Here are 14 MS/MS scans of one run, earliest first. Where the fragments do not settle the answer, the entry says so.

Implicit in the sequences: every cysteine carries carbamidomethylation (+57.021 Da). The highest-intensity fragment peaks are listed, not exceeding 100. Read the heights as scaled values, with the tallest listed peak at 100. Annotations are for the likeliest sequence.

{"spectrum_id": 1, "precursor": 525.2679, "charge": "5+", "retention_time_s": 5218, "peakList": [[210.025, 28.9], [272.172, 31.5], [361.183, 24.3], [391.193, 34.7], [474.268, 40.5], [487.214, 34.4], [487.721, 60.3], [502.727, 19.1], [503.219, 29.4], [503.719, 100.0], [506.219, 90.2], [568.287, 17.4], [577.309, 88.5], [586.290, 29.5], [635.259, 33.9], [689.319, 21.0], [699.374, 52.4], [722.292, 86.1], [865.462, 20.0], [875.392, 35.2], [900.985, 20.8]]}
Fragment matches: y3 391.193, y10++ 503.719, y4 506.219, b17+++ 577.309, y5 635.259, y6 722.292, b17++ 865.462, b18++ 900.985
Putative peptide: KKDQALIAISHAHMAGGAVSEDSER at M+1 - fairly confident
Intensity explained: 53%
Source protein: Nuclease SbcCD subunit D (sbcD, Q88LB0)
Species: Pseudomonas putida
Observed mass: 2621.303 Da (M+1 peak)

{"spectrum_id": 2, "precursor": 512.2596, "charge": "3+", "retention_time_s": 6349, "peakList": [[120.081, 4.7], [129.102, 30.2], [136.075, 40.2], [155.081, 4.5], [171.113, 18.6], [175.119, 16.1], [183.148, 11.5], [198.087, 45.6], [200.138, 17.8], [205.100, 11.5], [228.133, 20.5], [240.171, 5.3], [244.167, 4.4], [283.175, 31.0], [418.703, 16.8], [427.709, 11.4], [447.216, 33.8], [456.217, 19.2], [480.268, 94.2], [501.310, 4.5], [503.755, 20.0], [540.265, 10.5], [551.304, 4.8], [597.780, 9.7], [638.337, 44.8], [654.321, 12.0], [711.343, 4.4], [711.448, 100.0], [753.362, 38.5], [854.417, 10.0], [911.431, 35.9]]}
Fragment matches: y1-H2O 129.102, imm(Y) 136.075, a2 200.138, b2 228.133, y2 244.167, y9++ 540.265, y10++ 597.780, y11++ 654.321, y12++ 711.343
Putative peptide: INIDAN[Deamidated]AMYRQPK - leaning; alternatively INIDANAMYRQ[Deamidated]PK - doubtful
Source protein: Succinate--CoA ligase [ADP-forming] subunit beta (sucC, Q88FB2)
Species: Pseudomonas putida
Observed mass: 1533.757 Da

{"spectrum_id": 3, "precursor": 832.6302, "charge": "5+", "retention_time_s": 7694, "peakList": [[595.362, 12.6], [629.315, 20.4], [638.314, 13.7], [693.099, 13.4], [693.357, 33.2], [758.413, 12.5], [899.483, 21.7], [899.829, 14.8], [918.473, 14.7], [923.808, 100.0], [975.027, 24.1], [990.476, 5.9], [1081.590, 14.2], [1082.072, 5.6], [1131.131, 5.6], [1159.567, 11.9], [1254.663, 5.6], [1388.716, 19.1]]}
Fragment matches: b5 595.362, b12-H2O++ 629.315, b12++ 638.314, b6 758.413, y27+++ 923.808, b13 1388.716
Putative peptide: RDPLLYSAGSQSLPGLGKPSQPHNGTLAVSSNNHTVVDSR at M+2 - doubtful; alternatively RDPLLYSAGSQSLPGLGKPSQPHN[Deamidated]GTLAVSSNNHTVVDSR at M+1 - doubtful
Observed mass: 4158.115 Da (M+2 peak)

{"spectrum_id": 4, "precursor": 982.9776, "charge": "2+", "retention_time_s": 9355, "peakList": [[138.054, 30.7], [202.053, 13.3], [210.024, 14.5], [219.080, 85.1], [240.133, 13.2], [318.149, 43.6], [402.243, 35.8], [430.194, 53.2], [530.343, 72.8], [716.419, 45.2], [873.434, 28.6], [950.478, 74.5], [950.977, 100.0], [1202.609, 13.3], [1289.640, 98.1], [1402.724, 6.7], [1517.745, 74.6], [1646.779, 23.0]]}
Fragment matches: b2 219.080, b3 318.149, y3 402.243, y4 530.343, y5 716.419, y14++ 873.434, y9 1202.609, y10 1289.640, y11 1402.724, y12 1517.745, y13 1646.779
Putative peptide: AM[Oxidation]VEDLSDEEIWKLNR at M+1 - confident
Intensity explained: 64%
Source protein: Pyruvate dehydrogenase E1 component (aceE, Q88QZ5)
Species: Pseudomonas putida
Observed mass: 1963.941 Da (M+1 peak)

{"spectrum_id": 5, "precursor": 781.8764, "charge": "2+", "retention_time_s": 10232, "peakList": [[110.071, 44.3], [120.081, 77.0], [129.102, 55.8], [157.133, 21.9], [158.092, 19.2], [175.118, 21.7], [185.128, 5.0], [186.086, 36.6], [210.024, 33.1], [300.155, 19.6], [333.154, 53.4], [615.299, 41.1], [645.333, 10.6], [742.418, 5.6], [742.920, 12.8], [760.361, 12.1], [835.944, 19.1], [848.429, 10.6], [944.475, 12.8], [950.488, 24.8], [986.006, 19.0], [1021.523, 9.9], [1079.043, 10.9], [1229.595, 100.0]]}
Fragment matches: imm(F) 120.081, int. AI-CO 157.133, a2 158.092, y1 175.118, int. AI 185.128, b2 186.086, int. AID 300.155, b3 333.154, y12++ 615.299, y6 645.333, y7 760.361, y9 944.475, y12 1229.595
Putative peptide: NAFPGMAIDDAINGR at M+1 - fairly confident
Intensity explained: 64%
Source protein: Response regulator (PP_5324, Q88C59)
Species: Pseudomonas putida
Observed mass: 1561.738 Da (M+1 peak)

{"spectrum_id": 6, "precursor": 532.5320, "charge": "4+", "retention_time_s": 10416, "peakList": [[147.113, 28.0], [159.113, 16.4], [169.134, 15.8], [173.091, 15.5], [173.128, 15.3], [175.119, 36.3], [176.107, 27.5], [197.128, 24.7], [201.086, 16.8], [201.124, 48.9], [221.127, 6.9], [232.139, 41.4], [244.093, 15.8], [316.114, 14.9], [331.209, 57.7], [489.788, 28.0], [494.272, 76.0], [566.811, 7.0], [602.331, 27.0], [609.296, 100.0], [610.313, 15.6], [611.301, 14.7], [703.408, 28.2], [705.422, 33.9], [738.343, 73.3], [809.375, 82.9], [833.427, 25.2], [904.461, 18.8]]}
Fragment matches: int. AE-CO 173.091, a2 173.128, y1 175.119, int. AE 201.086, b2 201.124, y2 232.139, int. AED 316.114, y3 331.209, y4 494.272, b11++ 566.811, b12++ 602.331, y5 609.296, y6 738.343, y7 809.375, y8-H2O 904.461
Putative peptide: LSVASQAHPLQALAEDYVGR at M+2 - confident
Intensity explained: 69%
Source protein: N5-carboxyaminoimidazole ribonucleotide synthase (purK, Q88C48)
Species: Pseudomonas putida
Observed mass: 2126.099 Da (M+2 peak)

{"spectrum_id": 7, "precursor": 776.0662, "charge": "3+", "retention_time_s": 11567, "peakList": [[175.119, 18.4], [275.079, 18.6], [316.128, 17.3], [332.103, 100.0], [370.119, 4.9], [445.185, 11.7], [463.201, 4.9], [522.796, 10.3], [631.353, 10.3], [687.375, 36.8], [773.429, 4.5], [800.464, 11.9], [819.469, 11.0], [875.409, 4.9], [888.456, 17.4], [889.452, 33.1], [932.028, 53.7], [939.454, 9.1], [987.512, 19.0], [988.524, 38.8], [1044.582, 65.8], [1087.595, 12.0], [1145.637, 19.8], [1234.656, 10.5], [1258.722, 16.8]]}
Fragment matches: y1 175.119, b2 275.079, b3 332.103, y9++ 522.796, y6 687.375, y7 800.464, b16-NH3++ 889.452, y16++ 932.028, y9 1044.582, y10 1145.637, y11 1258.722
Putative peptide: CNGMPELHKLTPFLGVLQDR at M+1 - fairly confident
Intensity explained: 69%
Source protein: Phosphogluconate dehydratase (edd, Q88P43)
Species: Pseudomonas putida
Observed mass: 2325.177 Da (M+1 peak)

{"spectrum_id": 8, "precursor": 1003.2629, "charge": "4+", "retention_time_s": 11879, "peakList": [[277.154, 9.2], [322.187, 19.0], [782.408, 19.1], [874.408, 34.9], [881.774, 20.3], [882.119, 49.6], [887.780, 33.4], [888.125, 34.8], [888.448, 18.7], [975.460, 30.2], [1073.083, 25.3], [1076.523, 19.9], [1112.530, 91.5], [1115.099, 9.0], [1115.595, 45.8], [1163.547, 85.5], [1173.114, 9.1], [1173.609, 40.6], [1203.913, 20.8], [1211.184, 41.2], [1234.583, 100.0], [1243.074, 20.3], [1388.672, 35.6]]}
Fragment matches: y2 322.187, b21+++ 782.408, y6 874.408, b24+++ 887.780, y7 975.460, b19++ 1073.083, y8 1076.523, y9 1163.547, b21++ 1173.114, b21++ isotope 1173.609, y10 1234.583
Putative peptide: RLSEGLHQAIEAKENLNIQAESQTLASTTFQNYFR at M+2 - fairly confident
Intensity explained: 51%
Source protein: Protein translocase subunit SecA (secA, Q88N69)
Species: Pseudomonas putida
Observed mass: 4009.022 Da (M+2 peak)

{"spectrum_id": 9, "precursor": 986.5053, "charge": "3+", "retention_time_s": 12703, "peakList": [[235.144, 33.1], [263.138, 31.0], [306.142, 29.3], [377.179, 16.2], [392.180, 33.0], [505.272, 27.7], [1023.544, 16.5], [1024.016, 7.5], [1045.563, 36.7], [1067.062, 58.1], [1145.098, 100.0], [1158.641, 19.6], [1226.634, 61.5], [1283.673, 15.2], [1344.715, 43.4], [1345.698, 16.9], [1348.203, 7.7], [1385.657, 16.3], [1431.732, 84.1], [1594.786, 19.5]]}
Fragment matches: a2 235.144, b2 263.138, b3 392.180, b4 505.272, y19++ 1023.544, y20++ 1067.062, y22++ 1145.098, y23++ 1226.634
Putative peptide: YVELYGVSGQTLVAIDSGANVNFDRLR at M+1 - tentative
Observed mass: 2956.494 Da (M+1 peak)

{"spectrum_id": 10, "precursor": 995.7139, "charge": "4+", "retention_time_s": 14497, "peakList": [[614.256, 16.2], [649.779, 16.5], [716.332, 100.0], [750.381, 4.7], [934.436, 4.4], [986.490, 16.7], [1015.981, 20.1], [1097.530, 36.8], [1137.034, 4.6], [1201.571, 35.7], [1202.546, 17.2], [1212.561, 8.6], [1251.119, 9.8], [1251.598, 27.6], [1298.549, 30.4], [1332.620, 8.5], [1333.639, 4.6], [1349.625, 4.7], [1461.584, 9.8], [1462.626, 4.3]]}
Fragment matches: y5 716.332, y15++ 934.436, y16++ 1015.981, y9 1097.530, y18++ 1137.034, y19++ 1201.571, y10 1212.561, y20++ 1251.119, y21++ 1332.620, y11 1349.625
Putative peptide: M[Oxidation]WDSAHLSGGNAAYVEELYELYLHDPNAVPEEWR at M+2 - fairly confident
Intensity explained: 61%
Source protein: 2-oxoglutarate dehydrogenase E1 component (sucA, Q88FA9)
Species: Pseudomonas putida
Observed mass: 3978.826 Da (M+2 peak)

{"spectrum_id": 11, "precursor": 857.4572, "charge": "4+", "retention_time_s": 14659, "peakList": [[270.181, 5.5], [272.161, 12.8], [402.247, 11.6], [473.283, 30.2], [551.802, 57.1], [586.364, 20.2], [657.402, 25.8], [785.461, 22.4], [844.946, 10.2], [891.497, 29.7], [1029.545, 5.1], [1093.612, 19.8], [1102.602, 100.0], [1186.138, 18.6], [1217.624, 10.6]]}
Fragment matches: b3 272.161, y3 402.247, y4 473.283, y10++ 551.802, y5 586.364, y6 657.402, y7 785.461, y10 1102.602, y11 1217.624
Putative peptide: SLAPELLTEINLGGTAIGTGINADPGYQALAVQR at M+3 - doubtful; alternatively SLAPELLTEIN[Deamidated]LGGTAIGTGINADPGYQALAVQR at M+2 - doubtful; alternatively SLAPELLTEINLGGTAIGTGIN[Deamidated]ADPGYQALAVQR at M+2 - doubtful
Observed mass: 3425.800 Da (M+3 peak)

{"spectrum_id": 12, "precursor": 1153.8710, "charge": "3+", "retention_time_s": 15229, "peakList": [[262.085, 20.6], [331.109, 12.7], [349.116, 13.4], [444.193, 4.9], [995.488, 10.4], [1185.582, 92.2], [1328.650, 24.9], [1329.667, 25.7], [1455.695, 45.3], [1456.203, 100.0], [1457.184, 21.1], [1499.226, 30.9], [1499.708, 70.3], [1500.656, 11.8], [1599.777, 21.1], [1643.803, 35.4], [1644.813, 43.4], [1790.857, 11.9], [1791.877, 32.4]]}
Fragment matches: b2 262.085, b3-H2O 331.109, b3 349.116, b4-H2O 444.193, y8 995.488, y20++ 1185.582, y25++ 1456.203, y26++ 1499.708, y28++ 1599.777
Putative peptide: TCSISPDVN[Deamidated]DPGFRNVTFDELVENYIEATR - tentative
Observed mass: 3458.591 Da

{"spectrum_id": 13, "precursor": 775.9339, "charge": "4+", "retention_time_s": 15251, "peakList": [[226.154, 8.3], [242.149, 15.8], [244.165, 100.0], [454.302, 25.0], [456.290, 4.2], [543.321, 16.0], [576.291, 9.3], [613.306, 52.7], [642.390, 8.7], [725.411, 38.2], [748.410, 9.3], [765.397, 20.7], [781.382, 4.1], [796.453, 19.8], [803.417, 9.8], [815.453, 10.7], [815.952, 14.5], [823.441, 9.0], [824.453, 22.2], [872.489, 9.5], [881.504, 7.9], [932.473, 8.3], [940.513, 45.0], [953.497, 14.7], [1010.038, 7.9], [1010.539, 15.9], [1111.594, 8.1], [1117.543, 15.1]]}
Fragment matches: y2-H2O 226.154, y2 244.165, y4 454.302, b5 613.306, b14++ 725.411, y7 796.453, b16-H2O++ 815.453, b16-NH3++ 815.952, b16++ 824.453, b17-NH3++ 872.489, y10 1111.594
Putative peptide: FSQHIPGKATVGLLPTIVEDSLNDLPIPK at M+1 - fairly confident
Intensity explained: 58%
Source protein: Glycine--tRNA ligase beta subunit (glyS, Q88RR9)
Species: Pseudomonas putida
Observed mass: 3099.706 Da (M+1 peak)

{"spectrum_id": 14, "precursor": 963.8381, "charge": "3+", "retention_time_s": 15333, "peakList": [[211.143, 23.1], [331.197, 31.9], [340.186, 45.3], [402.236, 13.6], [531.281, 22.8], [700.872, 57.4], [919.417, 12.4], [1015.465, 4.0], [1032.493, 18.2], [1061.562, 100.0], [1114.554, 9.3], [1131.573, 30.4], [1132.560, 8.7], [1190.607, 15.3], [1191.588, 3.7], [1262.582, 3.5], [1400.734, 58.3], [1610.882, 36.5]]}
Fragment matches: int. PL 211.143, y3 331.197, int. PLE 340.186, y4 402.236, y10++ 531.281, y13++ 700.872, b8 919.417, b9-NH3 1015.465, b9 1032.493, y10 1061.562, b10-NH3 1114.554, b10 1131.573, y11 1190.607, y13 1400.734, y15 1610.882
Putative peptide: NAFTQIDELVM[Oxidation]PLPLEPQGYTIAPSK at M+1 - fairly confident
Intensity explained: 97%
Source protein: Glutarate 2-hydroxylase (glaH, Q88IU0)
Species: Pseudomonas putida
Observed mass: 2888.492 Da (M+1 peak)

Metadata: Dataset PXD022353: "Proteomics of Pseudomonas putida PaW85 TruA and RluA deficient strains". Organism(s): Pseudomonas putida KT2440. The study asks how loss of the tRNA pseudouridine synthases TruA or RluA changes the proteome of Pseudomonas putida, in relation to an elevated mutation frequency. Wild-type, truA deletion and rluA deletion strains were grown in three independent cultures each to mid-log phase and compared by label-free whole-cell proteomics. Experimental condition: strain: PaW85 (KT2440 isogenic); material: whole cells; genotype: truA deletion; medium: M9 glucose + casamino acids; time: mid-log phase. Digestion protease: trypsin. Tandem mass spectra were obtained on LTQ Orbitrap XL.